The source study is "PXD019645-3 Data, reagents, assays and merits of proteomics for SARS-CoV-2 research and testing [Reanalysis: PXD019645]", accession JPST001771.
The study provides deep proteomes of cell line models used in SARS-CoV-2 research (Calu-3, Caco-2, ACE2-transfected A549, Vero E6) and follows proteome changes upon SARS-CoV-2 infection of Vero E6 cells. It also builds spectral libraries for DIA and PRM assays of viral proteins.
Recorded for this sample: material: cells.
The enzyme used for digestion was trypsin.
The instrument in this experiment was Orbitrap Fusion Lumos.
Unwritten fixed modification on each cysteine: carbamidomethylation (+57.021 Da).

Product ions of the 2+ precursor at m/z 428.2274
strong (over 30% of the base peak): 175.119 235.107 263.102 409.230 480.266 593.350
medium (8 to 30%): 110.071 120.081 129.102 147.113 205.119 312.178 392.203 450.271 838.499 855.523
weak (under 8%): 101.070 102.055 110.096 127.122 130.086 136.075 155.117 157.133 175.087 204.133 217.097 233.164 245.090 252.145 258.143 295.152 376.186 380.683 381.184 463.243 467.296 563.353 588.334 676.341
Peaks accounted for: y1+ (175.119) | y2+ (312.178) | y3+ (409.230) | y4+ (480.266) | y5+ (593.350) | b2+ (263.102) | b3+ (376.186) | y2-NH3+ (295.152) | y3-NH3+ (392.203) | y4-NH3+ (463.243) | b2-H2O+ (245.090) | a2+ (235.107) | imm. H (110.071) | imm. F (120.081)
Sequences that fit:
1. DFLAPHR - 99%
Modified residues: none
Formula: C39H58N12O10
Monoisotopic mass: 854.4399 Da